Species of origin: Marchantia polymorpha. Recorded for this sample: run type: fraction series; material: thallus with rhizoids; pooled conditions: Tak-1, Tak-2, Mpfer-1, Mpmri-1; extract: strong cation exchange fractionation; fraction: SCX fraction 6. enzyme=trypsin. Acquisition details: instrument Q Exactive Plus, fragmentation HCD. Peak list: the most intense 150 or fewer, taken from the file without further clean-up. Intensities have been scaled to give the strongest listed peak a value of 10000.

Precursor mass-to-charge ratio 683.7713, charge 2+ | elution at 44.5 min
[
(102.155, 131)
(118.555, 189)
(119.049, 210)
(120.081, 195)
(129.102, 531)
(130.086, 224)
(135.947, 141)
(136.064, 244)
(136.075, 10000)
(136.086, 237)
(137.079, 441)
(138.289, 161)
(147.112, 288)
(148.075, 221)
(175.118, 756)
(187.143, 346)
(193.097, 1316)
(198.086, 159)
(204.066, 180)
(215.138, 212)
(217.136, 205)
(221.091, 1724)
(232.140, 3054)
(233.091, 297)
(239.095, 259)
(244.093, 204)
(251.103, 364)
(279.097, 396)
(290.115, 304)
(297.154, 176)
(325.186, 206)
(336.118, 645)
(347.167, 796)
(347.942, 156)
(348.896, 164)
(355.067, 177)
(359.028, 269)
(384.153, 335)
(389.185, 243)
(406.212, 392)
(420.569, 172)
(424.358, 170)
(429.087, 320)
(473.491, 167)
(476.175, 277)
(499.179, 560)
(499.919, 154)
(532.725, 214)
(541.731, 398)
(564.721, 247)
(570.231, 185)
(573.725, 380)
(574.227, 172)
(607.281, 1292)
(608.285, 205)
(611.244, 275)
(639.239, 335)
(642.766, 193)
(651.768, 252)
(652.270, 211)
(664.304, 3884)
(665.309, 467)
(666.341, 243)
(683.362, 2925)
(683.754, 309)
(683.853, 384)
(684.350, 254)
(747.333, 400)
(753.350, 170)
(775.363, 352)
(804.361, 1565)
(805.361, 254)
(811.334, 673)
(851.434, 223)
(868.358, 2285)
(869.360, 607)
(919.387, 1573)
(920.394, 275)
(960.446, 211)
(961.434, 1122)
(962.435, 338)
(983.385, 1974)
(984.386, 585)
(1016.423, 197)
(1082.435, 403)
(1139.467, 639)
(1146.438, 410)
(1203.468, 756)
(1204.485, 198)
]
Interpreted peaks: 136.075: Y immonium | 664.304: y6 | 232.140: y2 | 868.358: y8 | 983.385: y9 | 221.091: b2 | 919.387: y9-CH4SO | 804.361: y8-CH4SO | 193.097: a2 | 607.281: y5 | 347.167: y3 | 1203.468: y11 | 175.118: y1 | 811.334: y7 | 336.118: internal GYD | 1139.467: y11-CH4SO | 869.360: y8+i | 984.386: y9+i | 499.179: b4 | 665.309: y6+i | 137.079: Y immonium+i | 1146.438: y10 | 541.731: y10-CH4SO^2 | 279.097: internal YD | 573.725: y10^2 | 251.103: internal YD-CO | 639.239: b6-CH4SO | 384.153: b3 | 920.394: y9-CH4SO+i | 805.361: y8-CH4SO+i | 651.768: precursor-CH4SO^2 | 564.721: y10-H2O^2 | 652.270: precursor-CH4SO^2+i | 608.285: y5+i | 574.227: y10^2+i
Candidates, best first:
#1 YGYDGM[+15.9949]GPYDGR [99%]
Elemental formula: C59H79N15O21S; Precursor mass error: -1.1 ppm; Matched intensity: 71%; Bond coverage: 10 of 11; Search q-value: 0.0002; Precursor neutral mass: 1365.528 Da